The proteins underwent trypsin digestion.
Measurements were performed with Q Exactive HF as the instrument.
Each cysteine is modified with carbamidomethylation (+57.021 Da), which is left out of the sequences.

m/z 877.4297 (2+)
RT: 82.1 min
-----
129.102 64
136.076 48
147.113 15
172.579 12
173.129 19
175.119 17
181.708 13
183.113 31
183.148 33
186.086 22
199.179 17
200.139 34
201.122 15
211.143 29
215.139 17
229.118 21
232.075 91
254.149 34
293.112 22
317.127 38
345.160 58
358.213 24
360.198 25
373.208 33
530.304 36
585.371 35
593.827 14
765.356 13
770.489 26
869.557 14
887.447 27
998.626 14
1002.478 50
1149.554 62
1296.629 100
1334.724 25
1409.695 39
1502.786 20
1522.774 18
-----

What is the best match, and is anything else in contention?
ACIIFFDEIDAVGGAR
Confidence in the match: 0.99

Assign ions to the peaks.
* 175.119 = y_1
* 186.086 = int(GGA)
* 201.122 = int(ID-CO)
* 229.118 = int(ID)
* 232.075 = b_2
* 345.160 = b_3
* 360.198 = y_4
* 530.304 = y_6
* 887.447 = y_9
* 1002.478 = y_10
* 1149.554 = y_11
* 1296.629 = y_12
* 1409.695 = y_13
* 1522.774 = y_14

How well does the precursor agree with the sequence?
The m/z calculates to 877.4325, so the error is -3.2 ppm.

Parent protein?
26S proteasome regulatory subunit 7 homolog (ASPBRDRAFT_168694, A0A1L9UVK0), residues 275 to 290.

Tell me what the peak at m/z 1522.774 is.
m/z 1522.774 corresponds to y_14, i.e. the last 14 residues (IIFFDEIDAVGGAR), charge 1+.